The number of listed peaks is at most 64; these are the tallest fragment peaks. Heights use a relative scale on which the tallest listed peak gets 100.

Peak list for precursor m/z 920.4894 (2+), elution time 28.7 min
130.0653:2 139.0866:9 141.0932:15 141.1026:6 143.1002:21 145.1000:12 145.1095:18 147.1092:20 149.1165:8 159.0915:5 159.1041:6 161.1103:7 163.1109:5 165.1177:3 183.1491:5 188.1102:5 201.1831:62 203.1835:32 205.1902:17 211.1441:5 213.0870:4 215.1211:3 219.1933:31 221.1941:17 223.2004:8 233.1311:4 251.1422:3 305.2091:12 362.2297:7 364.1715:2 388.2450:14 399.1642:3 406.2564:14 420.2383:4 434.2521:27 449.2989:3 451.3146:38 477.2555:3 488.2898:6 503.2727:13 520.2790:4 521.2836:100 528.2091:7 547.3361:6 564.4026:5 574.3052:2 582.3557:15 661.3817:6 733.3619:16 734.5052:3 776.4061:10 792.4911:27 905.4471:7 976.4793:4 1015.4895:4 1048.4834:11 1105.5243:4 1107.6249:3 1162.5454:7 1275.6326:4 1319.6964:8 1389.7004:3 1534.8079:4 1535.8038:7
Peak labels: imm. W at 159.0915, cleaved tag at 305.2091, PDW internal at 399.1642, b1 at 406.2564, y1 at 451.3146, b2-H2O at 503.2727, b2 at 521.2836, PDWE internal at 528.2091, y2 at 582.3557, b4 at 733.3619, y4 at 792.4911, b6 at 1048.4834, y8 at 1319.6964
Matches:
* (itraq8)-TDPDWEPIMK(itraq8) - 99%
Modifications: an iTRAQ 8-plex tag on the N-terminus and an iTRAQ 8-plex tag on K10 | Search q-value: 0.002 | From protein: Phosphoenolpyruvate synthase (MAE_02620, B0JM67) | Organism: Microcystis aeruginosa | Order not shown by the fragments: P3-D4, W5-E6, P7-I8

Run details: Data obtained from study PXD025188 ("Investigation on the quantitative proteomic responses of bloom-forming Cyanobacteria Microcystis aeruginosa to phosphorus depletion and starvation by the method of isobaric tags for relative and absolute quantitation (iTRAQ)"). The specimen is from Microcystis aeruginosa. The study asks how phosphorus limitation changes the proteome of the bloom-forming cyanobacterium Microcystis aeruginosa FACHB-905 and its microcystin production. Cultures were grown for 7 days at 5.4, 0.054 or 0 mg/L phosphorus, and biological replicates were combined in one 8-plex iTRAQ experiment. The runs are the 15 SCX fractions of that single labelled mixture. Conditions of this sample: strain: FACHB-905; material: cells; medium: BG-11 with varied phosphorus; time: 7 days; mixed conditions: phosphorus 5.4 mg/L (2 replicates), 0.054 mg/L (3 replicates), 0 mg/L (3 replicates); fraction: SCX fraction 6. Digestion was done with trypsin. Recorded with HCD fragmentation (instrument: Q Exactive HF).